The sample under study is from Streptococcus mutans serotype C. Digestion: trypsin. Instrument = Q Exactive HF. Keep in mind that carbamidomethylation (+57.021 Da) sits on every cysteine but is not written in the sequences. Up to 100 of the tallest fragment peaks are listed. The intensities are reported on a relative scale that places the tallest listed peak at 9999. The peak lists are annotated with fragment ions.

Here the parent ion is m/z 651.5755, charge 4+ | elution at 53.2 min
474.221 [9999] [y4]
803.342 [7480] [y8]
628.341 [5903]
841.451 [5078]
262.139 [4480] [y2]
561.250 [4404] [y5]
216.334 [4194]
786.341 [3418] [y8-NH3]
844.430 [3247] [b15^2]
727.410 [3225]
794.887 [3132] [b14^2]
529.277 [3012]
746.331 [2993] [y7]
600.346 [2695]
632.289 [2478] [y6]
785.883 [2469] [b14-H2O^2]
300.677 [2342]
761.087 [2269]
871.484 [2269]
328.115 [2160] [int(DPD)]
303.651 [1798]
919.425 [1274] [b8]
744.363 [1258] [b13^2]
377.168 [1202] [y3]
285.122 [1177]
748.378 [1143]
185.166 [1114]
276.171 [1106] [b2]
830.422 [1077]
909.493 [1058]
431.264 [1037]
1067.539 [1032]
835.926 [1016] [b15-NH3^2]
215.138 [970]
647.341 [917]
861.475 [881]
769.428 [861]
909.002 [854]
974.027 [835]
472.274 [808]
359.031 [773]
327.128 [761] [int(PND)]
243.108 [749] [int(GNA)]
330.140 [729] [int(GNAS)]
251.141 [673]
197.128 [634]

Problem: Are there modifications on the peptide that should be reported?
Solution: Yep: oxidation on M4.

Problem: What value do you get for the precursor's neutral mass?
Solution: First m/z − 1.00728, then × 4: 2602.273 Da.

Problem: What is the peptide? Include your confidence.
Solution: FKVM(ox)APNDPDRTVTVIGNASPDDK
ID confidence: very high, 99%

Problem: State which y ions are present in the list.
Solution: y2, y3, y4, y5, y6, y7 and y8.

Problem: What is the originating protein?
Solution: DNA-directed RNA polymerase subunit beta (rpoB, Q8DS46), residues 353 to 376.